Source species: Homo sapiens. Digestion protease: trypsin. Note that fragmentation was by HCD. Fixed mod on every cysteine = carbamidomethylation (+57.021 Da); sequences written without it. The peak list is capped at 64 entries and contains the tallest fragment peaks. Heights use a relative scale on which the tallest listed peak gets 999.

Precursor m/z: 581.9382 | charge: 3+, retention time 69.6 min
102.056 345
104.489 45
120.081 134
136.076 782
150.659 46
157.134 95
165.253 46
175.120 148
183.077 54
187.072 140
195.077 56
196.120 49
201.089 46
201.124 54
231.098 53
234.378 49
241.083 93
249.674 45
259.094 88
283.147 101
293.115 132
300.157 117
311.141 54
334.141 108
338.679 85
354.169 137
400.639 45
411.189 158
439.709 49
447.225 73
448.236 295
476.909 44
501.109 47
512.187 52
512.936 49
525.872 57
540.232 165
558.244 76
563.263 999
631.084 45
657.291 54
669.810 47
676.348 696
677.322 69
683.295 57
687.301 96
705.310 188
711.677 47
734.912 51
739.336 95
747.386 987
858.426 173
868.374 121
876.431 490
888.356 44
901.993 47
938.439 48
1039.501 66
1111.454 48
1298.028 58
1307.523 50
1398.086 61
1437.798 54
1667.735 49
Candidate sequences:
1. EQ[Deamidated]LGEFYEALDCLR 99%
Calculated monoisotopic mass: 1742.7822 Da
Explained intensity: 81%
Source protein: Alpha-1-acid glycoprotein 1 (ORM1, P02763)
Protein positions: 154-167
Fragment ions:
a(1): 102.056
F immonium: 120.081
Y immonium: 136.076
y(1): 175.120
internal EA-H2O: 183.077
internal GE: 187.072
internal EA: 201.089
a(2): 231.098
b(2)-H2O: 241.083
b(2): 259.094
internal FY-CO: 283.147
internal YE: 293.115
internal Q[Deamidated]LG: 300.157
internal FY: 311.141
internal GEF: 334.141
y(5)++: 338.679
b(3)-H2O: 354.169
b(4)-H2O: 411.189
internal LGEF: 447.225
y(3): 448.236
b(5)-H2O: 540.232
b(5): 558.244
y(4): 563.263
y(5): 676.348
a(6): 677.322
b(6)-H2O: 687.301
b(6): 705.310
y(6): 747.386
y(7)-H2O: 858.426
b(7): 868.374
y(7): 876.431
y(8): 1039.501